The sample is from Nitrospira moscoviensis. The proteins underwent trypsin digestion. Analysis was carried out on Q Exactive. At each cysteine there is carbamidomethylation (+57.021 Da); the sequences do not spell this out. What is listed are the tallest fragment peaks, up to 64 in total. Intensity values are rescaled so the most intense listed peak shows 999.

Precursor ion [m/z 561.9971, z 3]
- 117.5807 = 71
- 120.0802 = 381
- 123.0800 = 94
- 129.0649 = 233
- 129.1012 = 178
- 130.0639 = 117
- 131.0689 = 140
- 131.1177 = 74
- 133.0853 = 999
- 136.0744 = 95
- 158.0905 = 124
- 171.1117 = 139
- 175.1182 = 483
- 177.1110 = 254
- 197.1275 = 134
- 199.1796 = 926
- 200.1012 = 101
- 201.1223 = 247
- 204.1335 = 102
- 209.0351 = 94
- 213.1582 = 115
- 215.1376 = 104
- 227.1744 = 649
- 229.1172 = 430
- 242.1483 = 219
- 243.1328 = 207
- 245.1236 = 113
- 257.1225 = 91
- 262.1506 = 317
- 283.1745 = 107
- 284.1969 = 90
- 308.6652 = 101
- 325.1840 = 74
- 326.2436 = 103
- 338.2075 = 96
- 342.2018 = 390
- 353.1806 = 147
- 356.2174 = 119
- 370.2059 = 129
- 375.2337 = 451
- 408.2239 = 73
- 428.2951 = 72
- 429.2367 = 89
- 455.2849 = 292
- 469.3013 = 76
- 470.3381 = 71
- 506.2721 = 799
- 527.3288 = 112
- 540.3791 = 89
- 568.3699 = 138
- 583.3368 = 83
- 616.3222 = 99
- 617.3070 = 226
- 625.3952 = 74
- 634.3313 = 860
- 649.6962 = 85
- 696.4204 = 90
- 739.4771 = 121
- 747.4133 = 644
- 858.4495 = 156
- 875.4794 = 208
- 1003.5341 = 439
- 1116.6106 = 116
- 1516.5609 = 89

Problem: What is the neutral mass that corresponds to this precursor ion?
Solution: Neutral mass = 3 × (m/z − 1.00728) = 1682.969 Da.

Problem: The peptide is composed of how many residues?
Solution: 15 residues in total.

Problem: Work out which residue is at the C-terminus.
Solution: R, that is, arginine.

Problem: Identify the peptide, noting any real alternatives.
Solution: LLVELLGAQLQMLSR
Probability: 0.99

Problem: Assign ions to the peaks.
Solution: {"175.1182": "y1", "262.1506": "y2", "375.2337": "y3", "506.2721": "y4", "634.3313": "y5", "747.4133": "y6", "875.4794": "y7", "1003.5341": "y9", "1116.6106": "y10", "227.1744": "b2", "326.2436": "b3", "455.2849": "b4", "568.3699": "b5", "158.0905": "y1-NH3", "245.1236": "y2-NH3", "616.3222": "y5-H2O", "617.3070": "y5-NH3", "308.6652": "y5-H2O++", "858.4495": "y7-NH3", "429.2367": "y7-H2O++", "199.1796": "a2", "129.0649": "int(GA)", "171.1117": "int(LG)", "200.1012": "int(AQ)", "201.1223": "int(LS)", "213.1582": "int(LV)", "215.1376": "int(EL-CO)", "229.1172": "int(VE)", "242.1483": "int(QL)", "243.1328": "int(EL)", "257.1225": "int(GAQ)", "284.1969": "int(LLG)", "338.2075": "int(ELL-H2O)", "342.2018": "int(LVE)", "356.2174": "int(ELL)", "370.2059": "int(QLQ)"}

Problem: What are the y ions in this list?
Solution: y1, y2, y3, y4, y5, y6, y7, y9 and y10.